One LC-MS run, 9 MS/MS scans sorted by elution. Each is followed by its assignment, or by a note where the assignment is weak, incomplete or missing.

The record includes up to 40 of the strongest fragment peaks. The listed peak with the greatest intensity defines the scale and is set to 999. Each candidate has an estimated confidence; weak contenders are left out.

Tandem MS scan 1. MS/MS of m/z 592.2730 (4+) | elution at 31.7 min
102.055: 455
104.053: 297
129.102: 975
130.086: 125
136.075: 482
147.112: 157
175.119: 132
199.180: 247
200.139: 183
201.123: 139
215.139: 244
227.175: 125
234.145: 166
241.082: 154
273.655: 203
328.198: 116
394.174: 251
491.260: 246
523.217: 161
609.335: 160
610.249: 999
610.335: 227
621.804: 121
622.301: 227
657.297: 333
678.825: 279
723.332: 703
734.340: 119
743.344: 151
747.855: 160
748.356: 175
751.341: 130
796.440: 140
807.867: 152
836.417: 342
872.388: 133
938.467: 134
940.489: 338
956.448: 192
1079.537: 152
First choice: AKQYMEEENYDKIISEC[Carbamidomethyl]SK as its M+1 isotope
Estimated confidence: near certain, 99%
Next best: none close
Monoisotopic mass: 2364.0614 Da
Intensity explained: 75%
Source protein: Mitochondrial import receptor subunit TOM70 (TOMM70, O94826)
Observed mass: 2365.063 Da (M+1 peak)
Order not fixed by the main ion series: A1-K2, D11-K12
Fragment assignments: y1 = 147.112, y2 = 234.145, y3 = 394.174, y4 = 523.217, y5 = 610.249, y6 = 723.332, y7 = 836.417, y9 = 1079.537, y10(2+) = 621.804, y11(2+) = 678.825, y12(2+) = 743.344, y13(2+) = 807.867, y14(2+) = 872.388, b2 = 200.139, b3 = 328.198, b4 = 491.260, b5 = 622.301, b6 = 751.341, y1-H2O = 129.102, y1-NH3 = 130.086, y12-H2O(2+) = 734.340, internal II-CO = 199.180, internal IS = 201.123, internal II = 227.175, Imm-E = 102.055, Imm-M = 104.053, Imm-Y = 136.075

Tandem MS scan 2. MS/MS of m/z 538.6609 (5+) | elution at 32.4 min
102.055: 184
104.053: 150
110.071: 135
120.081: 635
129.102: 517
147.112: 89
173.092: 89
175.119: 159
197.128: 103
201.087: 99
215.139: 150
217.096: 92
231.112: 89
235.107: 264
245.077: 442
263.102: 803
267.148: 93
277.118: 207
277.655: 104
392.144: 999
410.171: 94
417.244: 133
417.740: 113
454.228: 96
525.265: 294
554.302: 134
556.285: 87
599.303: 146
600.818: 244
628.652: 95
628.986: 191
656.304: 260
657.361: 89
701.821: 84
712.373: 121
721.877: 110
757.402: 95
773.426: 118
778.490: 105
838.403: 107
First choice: AITDAAMMAEELKKEQ[Deamidated]DTSAHLER
Estimated confidence: likely, 70%
Next best: none close
Observed mass: 2688.268 Da
Fragment assignments: y1 = 175.119, y3 = 417.244, y4 = 554.302, y4(2+) = 277.655, y6 = 712.373, y16(3+) = 628.986, b5-H2O = 454.228, b6-H2O = 525.265, b7-H2O = 656.304, Imm-E = 102.055, Imm-M = 104.053, Imm-H = 110.071

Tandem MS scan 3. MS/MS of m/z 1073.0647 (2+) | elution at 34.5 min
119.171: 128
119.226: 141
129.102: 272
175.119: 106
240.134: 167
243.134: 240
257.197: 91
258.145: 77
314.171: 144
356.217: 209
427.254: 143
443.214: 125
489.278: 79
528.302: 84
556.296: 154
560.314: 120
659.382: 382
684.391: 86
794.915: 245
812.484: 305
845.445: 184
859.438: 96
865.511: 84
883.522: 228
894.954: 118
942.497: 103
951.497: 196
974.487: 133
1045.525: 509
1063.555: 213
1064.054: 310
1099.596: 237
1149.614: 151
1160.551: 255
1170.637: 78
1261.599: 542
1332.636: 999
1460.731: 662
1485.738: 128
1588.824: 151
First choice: LELAEKKATDAEADVASLNR as its M+1 isotope
Estimated confidence: near certain, 99%
Next best: none close
Monoisotopic mass: 2143.1121 Da
Intensity explained: 92%
Source protein: Tropomyosin alpha-1 chain (TPM1, P09493)
Observed mass: 2144.115 Da (M+1 peak)
Order not fixed by the main ion series: L1-E2, A13-D14, S17-N19
Fragment assignments: y1 = 175.119, y4 = 489.278, y5 = 560.314, y6 = 659.382, y8 = 845.445, y9 = 974.487, y10 = 1045.525, y11 = 1160.551, y12 = 1261.599, y13 = 1332.636, y14 = 1460.731, y15 = 1588.824, y15(2+) = 794.915, y16(2+) = 859.438, y17(2+) = 894.954, y18(2+) = 951.497, b2 = 243.134, b3 = 356.217, b4 = 427.254, b5 = 556.296, b6 = 684.391, b7 = 812.484, b8 = 883.522, b10 = 1099.596, b11 = 1170.637, b14 = 1485.738, y18-H2O(2+) = 942.497, b8-H2O = 865.511, a5 = 528.302, prec-H2O(2+) = 1063.555, prec-NH3(2+) = 1064.054, internal EK-H2O = 240.134, internal KK = 257.197, internal EK = 258.145, internal ELA = 314.171, internal ELAE = 443.214

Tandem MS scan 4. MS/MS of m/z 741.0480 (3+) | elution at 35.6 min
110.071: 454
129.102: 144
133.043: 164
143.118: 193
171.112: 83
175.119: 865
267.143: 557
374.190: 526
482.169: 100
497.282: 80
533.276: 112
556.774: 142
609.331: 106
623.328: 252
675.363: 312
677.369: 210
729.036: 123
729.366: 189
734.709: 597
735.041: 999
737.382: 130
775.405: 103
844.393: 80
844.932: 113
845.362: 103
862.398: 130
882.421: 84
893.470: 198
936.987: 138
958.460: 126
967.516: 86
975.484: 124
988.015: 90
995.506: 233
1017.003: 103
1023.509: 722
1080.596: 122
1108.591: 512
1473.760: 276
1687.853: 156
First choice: GLC[Carbamidomethyl]SPRPNILHLDVDSRDR as its M+1 isotope
Estimated confidence: near certain, 99%
Next best: none close
Monoisotopic mass: 2219.1229 Da
Intensity explained: 86%
Source protein: Integrin alpha-7 (ITGA7, Q13683)
Observed mass: 2220.122 Da (M+1 peak)
Order not fixed by the main ion series: G1-L2, C3-R6, P7-N8, V14-D15, S16-D18
Fragment assignments: y1 = 175.119, y4 = 533.276, y4(2+) = 267.143, y6(2+) = 374.190, y7 = 862.398, y8 = 975.484, y9(2+) = 556.774, y13(2+) = 775.405, b2 = 171.112, b8 = 882.421, b9 = 995.506, b10 = 1108.591, b11(2+) = 623.328, b13 = 1473.760, b13(2+) = 737.382, b15 = 1687.853, b18(2+) = 1023.509, y6-H2O = 729.366, y7-H2O = 844.393, y8-NH3 = 958.460, y15-NH3(2+) = 893.470, y16-NH3(2+) = 936.987, y17-NH3(2+) = 1017.003, a2 = 143.118, a9 = 967.516, a10 = 1080.596, prec-H2O(3+) = 734.709, prec-NH3(3+) = 735.041, Imm-H = 110.071, Imm-C(cam) = 133.043

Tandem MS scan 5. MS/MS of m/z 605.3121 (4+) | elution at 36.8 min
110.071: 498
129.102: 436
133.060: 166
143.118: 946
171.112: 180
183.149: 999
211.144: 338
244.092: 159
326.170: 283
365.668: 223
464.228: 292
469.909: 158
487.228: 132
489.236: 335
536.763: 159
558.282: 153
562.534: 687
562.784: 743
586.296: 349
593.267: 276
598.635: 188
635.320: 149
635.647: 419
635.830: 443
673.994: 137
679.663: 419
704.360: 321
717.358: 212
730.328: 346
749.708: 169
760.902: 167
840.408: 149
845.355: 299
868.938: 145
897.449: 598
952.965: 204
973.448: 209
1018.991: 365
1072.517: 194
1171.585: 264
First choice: GIPLDQGSELHVVVKDHETMGR as its M+1 isotope
Estimated confidence: near certain, 99%
Next best: none close
Monoisotopic mass: 2416.2169 Da
Intensity explained: 80%
Source protein: Dysferlin (DYSF, O75923)
Observed mass: 2417.219 Da (M+1 peak)
Order not fixed by the main ion series: G1-I2, D5-Q6, S8-E9, T19-R22
Fragment assignments: y4 = 464.228, y5 = 593.267, y6 = 730.328, y6(2+) = 365.668, y7 = 845.355, y8 = 973.448, y8(2+) = 487.228, y9 = 1072.517, y9(2+) = 536.763, y10 = 1171.585, y10(2+) = 586.296, y11(2+) = 635.830, y12(2+) = 704.360, y12(3+) = 469.909, y13(2+) = 760.902, y15(2+) = 868.938, y16(3+) = 598.635, y18(2+) = 1018.991, y18(3+) = 679.663, y19(3+) = 717.358, y20(3+) = 749.708, y20(4+) = 562.534, b2 = 171.112, y17-NH3(2+) = 952.965, a2 = 143.118, internal IP-CO = 183.149, internal IP = 211.144, internal DQ = 244.092, internal PLD = 326.170, Imm-H = 110.071, y20(4+) iso1 = 562.784

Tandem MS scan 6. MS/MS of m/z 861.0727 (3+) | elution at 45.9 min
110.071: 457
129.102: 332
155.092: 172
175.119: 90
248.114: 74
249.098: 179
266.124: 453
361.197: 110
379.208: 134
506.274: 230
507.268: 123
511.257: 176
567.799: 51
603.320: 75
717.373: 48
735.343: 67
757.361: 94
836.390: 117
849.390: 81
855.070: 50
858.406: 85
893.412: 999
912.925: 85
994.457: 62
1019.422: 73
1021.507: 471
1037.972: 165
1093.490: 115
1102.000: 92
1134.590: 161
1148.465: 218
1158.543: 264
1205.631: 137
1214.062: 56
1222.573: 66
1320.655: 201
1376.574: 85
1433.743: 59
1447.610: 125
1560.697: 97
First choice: not identified
Observed mass: 2580.196 Da

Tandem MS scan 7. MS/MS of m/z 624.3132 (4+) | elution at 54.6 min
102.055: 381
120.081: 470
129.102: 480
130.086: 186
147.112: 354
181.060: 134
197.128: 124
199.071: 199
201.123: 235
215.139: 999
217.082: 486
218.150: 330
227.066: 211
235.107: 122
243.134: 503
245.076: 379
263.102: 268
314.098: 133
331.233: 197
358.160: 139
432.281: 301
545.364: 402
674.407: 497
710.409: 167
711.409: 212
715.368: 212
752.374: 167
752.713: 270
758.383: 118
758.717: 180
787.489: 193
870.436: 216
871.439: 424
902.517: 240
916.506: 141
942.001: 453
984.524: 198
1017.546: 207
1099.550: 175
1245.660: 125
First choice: LEDEC[Carbamidomethyl]TELKKDIDDLELTLAK as its M+3 isotope
Estimated confidence: very likely, 90%
Next best: none close
Monoisotopic mass: 2490.2411 Da
Intensity explained: 61%
Source protein: Myosin-7B (MYH7B, A7E2Y1)
Observed mass: 2493.224 Da (M+3 peak)
Order not fixed by the main ion series: L1-E2, E4-K10, D11-I12
Fragment assignments: y1 = 147.112, y2 = 218.150, y3 = 331.233, y4 = 432.281, y5 = 545.364, y6 = 674.407, y7 = 787.489, y8 = 902.517, y9 = 1017.546, y11 = 1245.660, b2 = 243.134, b3 = 358.160, y1-H2O = 129.102, y1-NH3 = 130.086, y2-NH3 = 201.123, a2 = 215.139, internal ED-CO = 217.082, internal ED-H2O = 227.066, internal ED = 245.076, Imm-E = 102.055

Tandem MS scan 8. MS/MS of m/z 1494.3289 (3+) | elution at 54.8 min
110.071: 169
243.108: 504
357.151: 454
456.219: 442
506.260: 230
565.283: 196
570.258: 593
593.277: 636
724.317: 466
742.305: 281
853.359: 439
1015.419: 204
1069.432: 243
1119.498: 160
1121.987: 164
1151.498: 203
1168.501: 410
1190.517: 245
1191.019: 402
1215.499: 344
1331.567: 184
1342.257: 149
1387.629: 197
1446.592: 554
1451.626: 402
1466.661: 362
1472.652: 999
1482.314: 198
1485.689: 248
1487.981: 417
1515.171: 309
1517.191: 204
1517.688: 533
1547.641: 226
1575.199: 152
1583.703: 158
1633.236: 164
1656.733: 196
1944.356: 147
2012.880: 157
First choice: NQNVHMESEVYDTPENIVHGSGSQLFDHVAEC[Carbamidomethyl]LGDFM[Oxidation]EK as its M+2 isotope
Estimated confidence: very likely, 85%
Next best: NQNVHMESEVYDTPEN[Deamidated]IVHGSGSQLFDHVAEC[Carbamidomethyl]LGDFM[Oxidation]EK as its M+1 isotope (long shot, 15%)
The extra dalton could be deamidation or an isotope peak.
Monoisotopic mass: 4477.9526 Da
Intensity explained: 76%
Source protein: Hexokinase-1 (HK1, P19367)
Observed mass: 4479.965 Da (M+2 peak)
Order not fixed by the main ion series: N1-Q2, S8-E9, P14-V18, G20-S21, G22-D27, H28-V29, A30-E31, C32-L33, G34-D35, F36-K39
Fragment assignments, assuming the first: y4 = 570.258, y6 = 742.305, y8 = 1015.419, y10 = 1215.499, y12 = 1451.626, y20(2+) = 1121.987, y21(2+) = 1190.517, y26(2+) = 1466.661, y27(2+) = 1517.191, b2 = 243.108, b3 = 357.151, b4 = 456.219, b5 = 593.277, b6 = 724.317, b7 = 853.359, b9 = 1069.432, b10 = 1168.501, b11 = 1331.567, b12 = 1446.592, b13 = 1547.641, b21(2+) = 1191.019, y4-CH4SO = 506.260, y10-CH4SO = 1151.498, y12-CH4SO = 1387.629, a5 = 565.283, prec-NH3(3+) = 1487.981, Imm-H = 110.071, y27(2+) iso1 = 1517.688

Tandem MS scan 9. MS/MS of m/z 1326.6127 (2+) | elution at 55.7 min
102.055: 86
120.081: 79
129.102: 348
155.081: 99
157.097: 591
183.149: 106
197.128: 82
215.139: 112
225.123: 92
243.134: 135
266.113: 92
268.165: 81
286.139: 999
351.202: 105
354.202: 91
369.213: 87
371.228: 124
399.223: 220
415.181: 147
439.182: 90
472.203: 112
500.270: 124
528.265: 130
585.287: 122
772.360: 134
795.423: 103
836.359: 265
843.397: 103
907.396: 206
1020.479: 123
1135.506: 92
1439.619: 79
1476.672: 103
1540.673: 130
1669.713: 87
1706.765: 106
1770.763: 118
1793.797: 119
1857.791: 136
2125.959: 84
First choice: GVEIEGPLSTETNW[Trp->Kynurenin]DIAHM[Oxidation]ISGFE
Estimated confidence: very likely, 85%
Next best: none close
Monoisotopic mass: 2651.2061 Da
Precursor error: +1.8 ppm
Intensity explained: 86%
Source protein: Proteasome subunit beta type-4 (PSMB4, P28070)
Observed mass: 2651.211 Da
Order not fixed by the main ion series: G1-V2, P7-L8, N13-W14, H18-I20, S21-E24
Fragment assignments: y4 = 439.182, y7 = 836.359, y8 = 907.396, y9 = 1020.479, y10 = 1135.506, y12 = 1439.619, y13 = 1540.673, y14 = 1669.713, y15 = 1770.763, y16 = 1857.791, b2 = 157.097, b3 = 286.139, b4 = 399.223, b5 = 528.265, b6 = 585.287, b8 = 795.423, y7-CH4SO = 772.360, y8-CH4SO = 843.397, y13-CH4SO = 1476.672, y15-CH4SO = 1706.765, y16-CH4SO = 1793.797, a2 = 129.102, a4 = 371.228, a5 = 500.270, internal GP = 155.081, internal EI-CO = 215.139, internal EI-H2O = 225.123, internal EI = 243.134, internal GPL = 268.165, Imm-E = 102.055, Imm-F = 120.081

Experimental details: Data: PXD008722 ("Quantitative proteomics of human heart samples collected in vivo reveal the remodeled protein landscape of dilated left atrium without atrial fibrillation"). The sample originates from Homo sapiens. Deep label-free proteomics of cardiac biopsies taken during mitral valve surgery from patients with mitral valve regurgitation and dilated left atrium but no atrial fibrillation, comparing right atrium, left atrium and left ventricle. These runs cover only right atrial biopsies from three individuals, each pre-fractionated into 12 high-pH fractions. Experimental condition: material: right atrium biopsy; clinical group: mitral valve regurgitation; fraction: 11. Peptides were generated by digestion with trypsin. Instrument used: Q Exactive. Fragmentation used: HCD.